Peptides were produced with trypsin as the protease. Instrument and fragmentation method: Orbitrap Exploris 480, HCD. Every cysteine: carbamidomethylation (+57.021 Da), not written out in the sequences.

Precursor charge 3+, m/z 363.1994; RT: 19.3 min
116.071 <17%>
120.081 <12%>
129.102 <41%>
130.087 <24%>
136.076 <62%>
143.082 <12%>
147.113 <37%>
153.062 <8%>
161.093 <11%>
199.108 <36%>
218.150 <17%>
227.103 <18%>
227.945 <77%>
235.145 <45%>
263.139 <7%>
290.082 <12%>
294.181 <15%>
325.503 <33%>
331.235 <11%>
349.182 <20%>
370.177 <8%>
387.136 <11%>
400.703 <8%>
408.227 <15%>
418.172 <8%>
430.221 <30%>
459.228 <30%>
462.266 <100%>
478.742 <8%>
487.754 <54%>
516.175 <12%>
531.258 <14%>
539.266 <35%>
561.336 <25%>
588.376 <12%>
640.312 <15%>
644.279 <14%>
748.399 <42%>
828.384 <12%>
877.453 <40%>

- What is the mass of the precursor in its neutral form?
  1086.576 Da, i.e. (m/z − 1.00728) × 3.

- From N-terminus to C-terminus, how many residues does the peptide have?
  Length: 9 residues.

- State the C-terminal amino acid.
  Lysine, written K.

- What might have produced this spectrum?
  LPECEKLAK (0.99)

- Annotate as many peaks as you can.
  y1 at 147.113, y2 at 218.150, y3 at 331.235, y5 at 588.376, y6 at 748.399, y7 at 877.453, y8^2 at 487.754, y8^3 at 325.503, y1-18 at 129.102, y1-17 at 130.087, y7-18^2 at 430.221, b6-18^2 at 370.177, int. PEC at 387.136, int. PECE at 516.175, int. CEKL at 531.258